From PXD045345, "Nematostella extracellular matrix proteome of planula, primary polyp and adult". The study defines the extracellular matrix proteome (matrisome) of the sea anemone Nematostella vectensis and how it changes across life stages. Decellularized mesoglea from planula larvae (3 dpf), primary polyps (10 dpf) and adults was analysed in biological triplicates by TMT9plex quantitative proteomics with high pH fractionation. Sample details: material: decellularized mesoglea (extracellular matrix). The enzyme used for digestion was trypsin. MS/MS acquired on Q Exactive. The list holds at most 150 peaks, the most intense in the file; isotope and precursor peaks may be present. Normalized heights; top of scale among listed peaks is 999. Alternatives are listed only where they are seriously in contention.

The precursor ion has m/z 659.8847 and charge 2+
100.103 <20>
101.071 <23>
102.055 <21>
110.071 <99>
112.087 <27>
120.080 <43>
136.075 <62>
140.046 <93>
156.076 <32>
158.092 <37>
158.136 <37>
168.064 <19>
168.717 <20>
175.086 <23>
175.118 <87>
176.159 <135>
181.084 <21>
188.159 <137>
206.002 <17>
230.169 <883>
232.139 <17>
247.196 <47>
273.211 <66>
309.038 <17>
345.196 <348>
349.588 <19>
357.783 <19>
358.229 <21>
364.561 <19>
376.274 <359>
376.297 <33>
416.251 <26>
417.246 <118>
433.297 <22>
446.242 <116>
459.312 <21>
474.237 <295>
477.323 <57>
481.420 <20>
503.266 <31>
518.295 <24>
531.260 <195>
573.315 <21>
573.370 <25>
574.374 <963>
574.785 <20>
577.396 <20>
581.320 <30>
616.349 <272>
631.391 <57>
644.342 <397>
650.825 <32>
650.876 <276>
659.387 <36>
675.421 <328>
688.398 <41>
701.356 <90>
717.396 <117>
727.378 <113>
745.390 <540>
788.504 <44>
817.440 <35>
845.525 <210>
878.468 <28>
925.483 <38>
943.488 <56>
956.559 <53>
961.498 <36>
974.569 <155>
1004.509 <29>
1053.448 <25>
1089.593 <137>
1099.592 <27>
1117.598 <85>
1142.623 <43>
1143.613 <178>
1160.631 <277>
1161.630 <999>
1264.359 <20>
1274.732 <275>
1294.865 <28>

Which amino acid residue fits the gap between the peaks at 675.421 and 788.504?
The difference is 113.083, which corresponds to leucine or isoleucine (L/I), residue mass 113.084.

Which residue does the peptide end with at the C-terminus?
Residue: lysine (K).

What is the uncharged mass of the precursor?
M = (m/z − 1.00728) × 2 = 1317.755 Da.

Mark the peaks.
| m/z | ion |
|---|---|
| 376.274 | y1 +K[+229.1629] |
| 477.323 | y2 +T |
| 574.374 | y3 +P |
| 675.421 | y4 +T |
| 788.504 | y5 +L |
| 845.525 | y6 +G |
| 974.569 | y7 +E |
| 345.196 | b1 +[+229.1629]-D |
| 474.237 | b2 +E |
| 531.260 | b3 +G |
| 644.342 | b4 +L |
| 745.390 | b5 +T |
| 943.488 | b7 +PT |
| 459.312 | y2-18 |
| 956.559 | y7-18 |
| 727.378 | b5-18 |
| 925.483 | b7-18 |
| 446.242 | a2 |
| 503.266 | a3 |
| 616.349 | a4 |
| 717.396 | a5 |
| 650.876 | p-18(2+) |
| 102.055 | immonium E |
| 230.169 | intact tag |

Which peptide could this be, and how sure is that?
[+229.1629]-DEGLTPTK[+229.1629]
Match confidence: 99%
Could also be: n/a